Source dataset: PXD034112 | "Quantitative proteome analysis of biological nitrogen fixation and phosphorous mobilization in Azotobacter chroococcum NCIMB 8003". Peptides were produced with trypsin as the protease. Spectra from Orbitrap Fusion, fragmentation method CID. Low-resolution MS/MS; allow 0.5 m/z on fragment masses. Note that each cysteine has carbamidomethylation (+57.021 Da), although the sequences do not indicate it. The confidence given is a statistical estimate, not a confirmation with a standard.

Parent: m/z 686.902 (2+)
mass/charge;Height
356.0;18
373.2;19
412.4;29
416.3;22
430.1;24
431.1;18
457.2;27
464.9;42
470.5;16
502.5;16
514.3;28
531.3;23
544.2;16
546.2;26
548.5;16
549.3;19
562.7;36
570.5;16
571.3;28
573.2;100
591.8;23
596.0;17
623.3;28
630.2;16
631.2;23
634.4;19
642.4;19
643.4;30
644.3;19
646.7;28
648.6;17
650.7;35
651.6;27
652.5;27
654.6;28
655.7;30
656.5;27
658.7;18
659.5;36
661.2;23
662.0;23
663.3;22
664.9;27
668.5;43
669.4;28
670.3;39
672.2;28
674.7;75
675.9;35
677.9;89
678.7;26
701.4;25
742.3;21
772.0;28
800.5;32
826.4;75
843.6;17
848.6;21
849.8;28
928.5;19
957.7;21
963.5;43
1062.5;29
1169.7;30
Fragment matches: 416.3 (y4), 531.3 (y5 +D), 800.5 (y7 +IR), 928.5 (y8 +K), 464.9 (y8++), 957.7 (b8), 1169.7 (b10 +VI), 514.3 (y5-NH3), 573.2 (b5 or y10++), 677.9 (prec-H2O++)
Proposed peptide: IDTDKIRDVIGK
Reliability: 0.90
Other possibilities: n/a
Mods: none | Formula: C59H105N17O20 | Explained intensity: 22% | Cleavages seen: 5 of 11 | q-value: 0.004